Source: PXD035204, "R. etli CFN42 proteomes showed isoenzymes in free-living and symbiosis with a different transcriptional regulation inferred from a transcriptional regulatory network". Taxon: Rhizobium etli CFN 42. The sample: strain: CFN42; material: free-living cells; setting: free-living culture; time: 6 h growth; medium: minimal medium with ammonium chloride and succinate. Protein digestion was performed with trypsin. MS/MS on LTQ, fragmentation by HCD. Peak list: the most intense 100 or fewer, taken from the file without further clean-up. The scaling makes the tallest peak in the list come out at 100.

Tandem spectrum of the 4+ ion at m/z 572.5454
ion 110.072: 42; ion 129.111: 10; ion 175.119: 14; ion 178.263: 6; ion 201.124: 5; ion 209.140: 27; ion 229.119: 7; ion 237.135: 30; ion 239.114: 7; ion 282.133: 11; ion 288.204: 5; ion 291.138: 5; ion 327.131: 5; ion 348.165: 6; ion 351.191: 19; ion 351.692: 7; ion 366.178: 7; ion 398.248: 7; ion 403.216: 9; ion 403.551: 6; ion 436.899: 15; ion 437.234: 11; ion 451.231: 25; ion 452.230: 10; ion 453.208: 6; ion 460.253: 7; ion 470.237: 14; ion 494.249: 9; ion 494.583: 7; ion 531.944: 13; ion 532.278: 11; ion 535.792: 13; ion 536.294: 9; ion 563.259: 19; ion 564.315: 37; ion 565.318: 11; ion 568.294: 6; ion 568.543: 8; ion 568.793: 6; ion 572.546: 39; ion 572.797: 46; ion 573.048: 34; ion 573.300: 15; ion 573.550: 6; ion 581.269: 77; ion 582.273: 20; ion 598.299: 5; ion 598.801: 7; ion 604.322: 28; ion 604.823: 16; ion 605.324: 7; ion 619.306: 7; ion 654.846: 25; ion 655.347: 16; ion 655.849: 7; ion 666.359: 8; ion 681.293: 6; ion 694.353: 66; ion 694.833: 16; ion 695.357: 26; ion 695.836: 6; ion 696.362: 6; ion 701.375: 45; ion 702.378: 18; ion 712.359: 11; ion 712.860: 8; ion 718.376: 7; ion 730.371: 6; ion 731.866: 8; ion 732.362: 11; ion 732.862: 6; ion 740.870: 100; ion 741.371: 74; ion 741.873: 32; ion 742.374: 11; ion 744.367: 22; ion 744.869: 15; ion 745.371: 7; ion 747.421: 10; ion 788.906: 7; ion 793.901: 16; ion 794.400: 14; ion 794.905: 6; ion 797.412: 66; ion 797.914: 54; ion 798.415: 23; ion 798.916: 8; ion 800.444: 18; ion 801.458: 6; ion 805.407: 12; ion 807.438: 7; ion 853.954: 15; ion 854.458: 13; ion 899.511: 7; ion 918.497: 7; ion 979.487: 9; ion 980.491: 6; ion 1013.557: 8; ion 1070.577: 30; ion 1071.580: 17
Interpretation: HVESQILGDTHGNVVHLFER
P(correct): 0.99
Runners-up: none close
Modified residues: none
Formula: C100H155N31O31
Monoisotopic mass: 2286.1505 Da
Mass error: +0.9 ppm
Explained intensity: 92%
Bonds covered: 17 of 19
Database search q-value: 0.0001
Protein match: Pyruvate carboxylase (pyc, Q2K340)
Protein's organism: Rhizobium etli
Neutral mass: 2286.152 Da
Stretches of unproven order: H1-V2, F18-E19
Peak identities:
ion	m/z
Imm-H	110.07
y1	175.12
int. VE-CO	201.12
a2	209.14
int. VE	229.12
b2	237.14
int. TH	239.11
b5-H2O++	282.13
b5++	291.14
b3-H2O	348.17
y5++	351.19
y5++ 13C	351.69
b3	366.18
y10+++	403.22
y10+++ 13C	403.55
y11+++	436.90
y11+++ 13C	437.23
y3	451.23
y3 13C	452.23
b4	453.21
y13+++	494.25
y13+++ 13C	494.58
y14+++	531.94
y14+++ 13C	532.28
y9++	535.79
y9++ 13C	536.29
b5-H2O	563.26
y4	564.32
y4 13C	565.32
precursor-NH3++++	568.29
precursor-NH3++++ 13C	568.54
precursor-NH3++++ 13C2	568.79
precursor++++	572.55
precursor++++ 13C	572.80
precursor++++ 13C2	573.05
precursor++++ 13C3	573.30
b5	581.27
b5 13C	582.27
y10++	604.32
y10++ 13C	604.82
y10++ 13C2	605.32
y11++	654.85
y11++ 13C	655.35
y11++ 13C2	655.85
a6	666.36
b6	694.35
b13++	694.83
b6 13C	695.36
b6 13C2	696.36
y5	701.38
y5 13C	702.38
y12++	712.36
y12++ 13C	712.86
y13-H2O++	731.87
y13-NH3++	732.36
y13-NH3++ 13C	732.86
y13++	740.87
y13++ 13C	741.37
y13++ 13C2	741.87
y13++ 13C3	742.37
b14++	744.37
b14++ 13C	744.87
b14++ 13C2	745.37
y14-NH3++	788.91
b15++	793.90
b15++ 13C	794.40
b15++ 13C2	794.91
y14++	797.41
y14++ 13C	797.91
y14++ 13C2	798.42
y14++ 13C3	798.92
y6	800.44
b7	807.44
y15++	853.95
y15++ 13C	854.46
y7	899.51
b9	979.49
b9 13C	980.49
y8	1013.56
y9	1070.58
y9 13C	1071.58